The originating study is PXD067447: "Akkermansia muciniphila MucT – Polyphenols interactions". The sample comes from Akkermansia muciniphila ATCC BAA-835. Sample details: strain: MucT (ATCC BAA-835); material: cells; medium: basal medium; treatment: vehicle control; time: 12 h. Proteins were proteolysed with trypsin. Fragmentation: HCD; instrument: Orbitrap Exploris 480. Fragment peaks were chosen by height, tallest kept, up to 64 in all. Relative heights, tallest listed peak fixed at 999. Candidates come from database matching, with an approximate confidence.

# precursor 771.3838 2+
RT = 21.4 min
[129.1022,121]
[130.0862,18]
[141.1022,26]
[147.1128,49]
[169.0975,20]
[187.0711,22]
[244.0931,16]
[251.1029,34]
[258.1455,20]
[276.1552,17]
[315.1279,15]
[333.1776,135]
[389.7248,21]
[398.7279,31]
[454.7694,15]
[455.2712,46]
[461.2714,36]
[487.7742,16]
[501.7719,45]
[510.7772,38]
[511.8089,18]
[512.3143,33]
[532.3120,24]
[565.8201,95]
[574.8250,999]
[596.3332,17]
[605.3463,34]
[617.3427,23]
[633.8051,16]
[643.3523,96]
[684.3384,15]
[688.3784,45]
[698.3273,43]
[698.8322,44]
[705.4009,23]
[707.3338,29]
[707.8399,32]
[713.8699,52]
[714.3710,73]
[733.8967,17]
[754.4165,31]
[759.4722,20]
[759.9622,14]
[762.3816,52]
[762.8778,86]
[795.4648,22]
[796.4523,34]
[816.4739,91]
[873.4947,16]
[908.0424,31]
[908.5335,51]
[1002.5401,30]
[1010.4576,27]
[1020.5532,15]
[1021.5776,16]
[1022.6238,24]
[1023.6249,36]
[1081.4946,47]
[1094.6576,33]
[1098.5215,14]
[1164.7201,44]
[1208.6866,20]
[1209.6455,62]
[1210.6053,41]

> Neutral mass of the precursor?
The m/z less the proton mass (1.00728), all multiplied by 2, is 1540.753 Da.

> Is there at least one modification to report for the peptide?
Nope.

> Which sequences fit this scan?
DYDPRSYLAKGEK
Match probability: 99%

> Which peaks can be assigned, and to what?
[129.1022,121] y1-H2O+
[130.0862,18] y1-NH3+
[141.1022,26] ?
[147.1128,49] y1+
[169.0975,20] ?
[187.0711,22] int(GE)
[244.0931,16] ?
[251.1029,34] a2+
[258.1455,20] y2-H2O+
[276.1552,17] y2+
[315.1279,15] ?
[333.1776,135] y3+
[389.7248,21] ?
[398.7279,31] ?
[454.7694,15] ?
[455.2712,46] ?
[461.2714,36] y4+
[487.7742,16] ?
[501.7719,45] ?
[510.7772,38] ?
[511.8089,18] ?
[512.3143,33] ?
[532.3120,24] y5+
[565.8201,95] y10-H2O++
[574.8250,999] y10++
[596.3332,17] ?
[605.3463,34] ?
[617.3427,23] int(PRSYL)
[633.8051,16] b11++
[643.3523,96] ?
[684.3384,15] ?
[688.3784,45] int(PRSYLA)
[698.3273,43] b12++
[698.8322,44] b12++ 13C
[705.4009,23] ?
[707.3338,29] ?
[707.8399,32] ?
[713.8699,52] y12++
[714.3710,73] y12++ 13C
[733.8967,17] ?
[754.4165,31] ?
[759.4722,20] ?
[759.9622,14] ?
[762.3816,52] precursor-H2O++
[762.8778,86] precursor-H2O++ 13C
[795.4648,22] ?
[796.4523,34] ?
[816.4739,91] ?
[873.4947,16] ?
[908.0424,31] ?
[908.5335,51] ?
[1002.5401,30] ?
[1010.4576,27] b8+
[1020.5532,15] ?
[1021.5776,16] ?
[1022.6238,24] ?
[1023.6249,36] ?
[1081.4946,47] b9+
[1094.6576,33] ?
[1098.5215,14] ?
[1164.7201,44] ?
[1208.6866,20] ?
[1209.6455,62] ?
[1210.6053,41] ?

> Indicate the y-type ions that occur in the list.
y1, y2, y3, y4, y5, y10 and y12.

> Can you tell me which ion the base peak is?
The signal at m/z 574.8250 is annotated y10++: the last 10 residues (PRSYLAKGEK), charge 2+.

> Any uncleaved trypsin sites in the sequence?
n = 2; after R5 and K10.

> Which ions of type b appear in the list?
b8, b9, b11 and b12.